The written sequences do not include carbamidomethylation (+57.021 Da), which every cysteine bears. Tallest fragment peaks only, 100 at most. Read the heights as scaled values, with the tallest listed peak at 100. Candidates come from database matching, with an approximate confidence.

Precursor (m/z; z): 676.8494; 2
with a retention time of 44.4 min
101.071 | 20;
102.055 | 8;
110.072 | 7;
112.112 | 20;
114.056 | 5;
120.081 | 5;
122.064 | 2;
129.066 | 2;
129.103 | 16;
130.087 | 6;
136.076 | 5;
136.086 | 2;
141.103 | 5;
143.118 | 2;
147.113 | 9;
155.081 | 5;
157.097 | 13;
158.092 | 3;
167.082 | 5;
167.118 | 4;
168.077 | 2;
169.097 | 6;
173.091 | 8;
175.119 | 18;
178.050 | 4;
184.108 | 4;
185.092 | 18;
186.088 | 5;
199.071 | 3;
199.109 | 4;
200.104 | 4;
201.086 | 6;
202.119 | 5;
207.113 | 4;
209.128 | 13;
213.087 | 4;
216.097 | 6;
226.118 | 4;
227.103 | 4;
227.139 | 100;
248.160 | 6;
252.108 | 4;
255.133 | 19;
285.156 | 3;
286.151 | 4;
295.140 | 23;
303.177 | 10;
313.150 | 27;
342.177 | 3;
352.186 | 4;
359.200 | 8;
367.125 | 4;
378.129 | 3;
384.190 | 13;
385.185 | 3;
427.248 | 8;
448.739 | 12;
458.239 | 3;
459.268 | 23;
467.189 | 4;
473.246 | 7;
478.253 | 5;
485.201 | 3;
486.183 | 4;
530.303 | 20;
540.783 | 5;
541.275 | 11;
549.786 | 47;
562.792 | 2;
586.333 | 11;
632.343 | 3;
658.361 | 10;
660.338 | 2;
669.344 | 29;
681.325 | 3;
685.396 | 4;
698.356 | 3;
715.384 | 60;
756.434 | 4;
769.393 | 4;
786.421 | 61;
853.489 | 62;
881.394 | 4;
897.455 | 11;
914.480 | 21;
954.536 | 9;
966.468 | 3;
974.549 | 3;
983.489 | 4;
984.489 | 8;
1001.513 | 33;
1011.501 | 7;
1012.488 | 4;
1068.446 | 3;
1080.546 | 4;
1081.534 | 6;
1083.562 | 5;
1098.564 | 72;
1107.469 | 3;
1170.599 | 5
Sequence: [+26.0157]-DLPSQAGQAGVQR
Estimated probability: 0.85
Alternative assignments: something else (confidence 0.15)
Mass error: -0.1 ppm
Share of listed intensity explained: 65%
Neutral mass: 1351.684 Da
Stretches of unproven order: D1-L2, G10-V11
Identified fragments:
imm. Q: 101.071
a1: 114.056
int(AG): 129.066
int(GV-CO): 129.103
int(GV): 157.097
y1-NH3: 158.092
int(PS-H2O): 167.082
y1: 175.119
int(PS): 185.092
int(GQ): 186.088
int(QA): 200.104
int(SQ): 216.097
a2: 227.139
b2: 255.133
int(GVQ): 285.156
y2-NH3: 286.151
int(PSQ-H2O): 295.140
y2: 303.177
int(PSQ): 313.150
b3: 352.186
int(PSQA): 384.190
int(QAGQ): 385.185
y4: 459.268
y5: 530.303
y11-H2O(2+): 540.783
y11-NH3(2+): 541.275
y11(2+): 549.786
y6: 658.361
y7-NH3: 698.356
y7: 715.384
y8-NH3: 769.393
y8: 786.421
y9-NH3: 897.455
y9: 914.480
y10-NH3: 984.489
y10: 1001.513
y11-H2O: 1080.546
y11-NH3: 1081.534
y11: 1098.564

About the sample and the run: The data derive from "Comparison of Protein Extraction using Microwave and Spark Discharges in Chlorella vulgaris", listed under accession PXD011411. The sample derives from Chlorella vulgaris. Sample details: material: whole cells; treatment: spark discharge; extract: pellet; time: directly processed. For digestion, trypsin was used. These are HCD spectra acquired on Q Exactive.